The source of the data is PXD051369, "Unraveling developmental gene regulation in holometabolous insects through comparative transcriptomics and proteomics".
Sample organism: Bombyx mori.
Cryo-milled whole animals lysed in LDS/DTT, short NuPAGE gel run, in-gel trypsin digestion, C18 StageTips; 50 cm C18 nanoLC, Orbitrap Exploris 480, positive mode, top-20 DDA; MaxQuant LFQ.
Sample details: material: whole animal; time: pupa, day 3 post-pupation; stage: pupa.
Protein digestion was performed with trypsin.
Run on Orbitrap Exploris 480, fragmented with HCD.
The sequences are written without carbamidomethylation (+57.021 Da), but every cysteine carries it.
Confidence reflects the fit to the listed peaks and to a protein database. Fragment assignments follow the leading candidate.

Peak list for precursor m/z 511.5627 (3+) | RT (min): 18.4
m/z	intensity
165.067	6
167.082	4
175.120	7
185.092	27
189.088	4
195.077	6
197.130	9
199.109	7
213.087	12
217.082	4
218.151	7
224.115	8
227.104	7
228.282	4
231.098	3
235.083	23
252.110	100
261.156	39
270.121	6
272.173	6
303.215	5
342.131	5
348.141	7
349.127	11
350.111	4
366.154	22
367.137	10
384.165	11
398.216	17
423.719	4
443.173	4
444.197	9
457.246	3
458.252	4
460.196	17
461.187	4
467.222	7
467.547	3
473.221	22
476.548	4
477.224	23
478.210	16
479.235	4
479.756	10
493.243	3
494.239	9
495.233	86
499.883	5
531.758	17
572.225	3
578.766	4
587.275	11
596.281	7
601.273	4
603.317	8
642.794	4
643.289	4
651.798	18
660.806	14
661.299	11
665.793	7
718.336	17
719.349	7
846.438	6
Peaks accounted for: 218.151 is y2; 603.317 is y5; 718.336 is y6; 846.438 is y7; 423.719 is y7^2; 531.758 is y9^2; 596.281 is y10^2; 660.806 is y11^2; 473.221 is y12^3; 213.087 is b2; 342.131 is b3; 457.246 is y4-NH3; 479.235 is y8-H2O^2; 587.275 is y10-H2O^2; 651.798 is y11-H2O^2; 195.077 is b2-H2O; 185.092 is a2; 572.225 is int(PEESE)
Peptide: DPEESEKDEQQAK [99%]
Molecular formula: C61H97N17O29
Explained intensity: 25%
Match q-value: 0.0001